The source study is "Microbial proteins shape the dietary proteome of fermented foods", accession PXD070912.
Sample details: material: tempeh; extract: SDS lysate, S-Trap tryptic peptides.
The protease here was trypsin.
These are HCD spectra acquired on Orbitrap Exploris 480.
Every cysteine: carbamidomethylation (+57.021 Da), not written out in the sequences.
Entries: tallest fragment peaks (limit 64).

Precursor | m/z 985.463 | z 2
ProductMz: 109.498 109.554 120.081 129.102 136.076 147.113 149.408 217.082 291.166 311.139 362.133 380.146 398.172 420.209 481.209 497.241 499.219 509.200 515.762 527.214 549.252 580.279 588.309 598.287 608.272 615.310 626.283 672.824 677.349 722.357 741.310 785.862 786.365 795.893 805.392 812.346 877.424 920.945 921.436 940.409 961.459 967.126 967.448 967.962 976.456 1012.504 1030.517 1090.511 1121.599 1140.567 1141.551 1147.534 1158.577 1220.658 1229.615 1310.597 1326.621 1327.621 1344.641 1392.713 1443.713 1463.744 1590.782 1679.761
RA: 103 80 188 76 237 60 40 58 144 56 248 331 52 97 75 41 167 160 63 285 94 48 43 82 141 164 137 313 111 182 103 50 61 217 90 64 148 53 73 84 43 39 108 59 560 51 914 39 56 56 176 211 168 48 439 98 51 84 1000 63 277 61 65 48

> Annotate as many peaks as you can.
147.113 is y1 +K, 291.166 is y3 +GS, 420.209 is y4 +E, 549.252 is y5 +E, 677.349 is y6 +K, 1030.517 is y9 +PQQ, 515.762 is y9++, 1158.577 is y10 +Q, 1229.615 is y11 +A, 615.310 is y11++, 1344.641 is y12 +D, 672.824 is y12++, 1443.713 is y13 +V, 722.357 is y13++, 1590.782 is y14 +F, 795.893 is y14++, 877.424 is y15++ +Y, 920.945 is y16++ +S, 217.082 is b2 +ES, 380.146 is b3 +Y, 527.214 is b4 +F, 626.283 is b5 +V, 741.310 is b6 +D, 812.346 is b7 +A, 940.409 is b8 +Q, 1679.761 is b14, 129.102 is y1-H2O, 1012.504 is y9-H2O, 1140.567 is y10-H2O, 1141.551 is y10-NH3, 1326.621 is y12-H2O, 1327.621 is y12-NH3, 362.133 is b3-H2O, 509.200 is b4-H2O, 608.272 is b5-H2O, 499.219 is a4, 598.287 is a5, 976.456 is p-H2O++, 311.139 is internal YF, 398.172 is internal SYF, 497.241 is internal SYFV, 120.081 is imm(F), 136.076 is imm(Y)

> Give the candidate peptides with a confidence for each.
ESYFVDAQPQQKEEGSK
Estimated confidence: 99%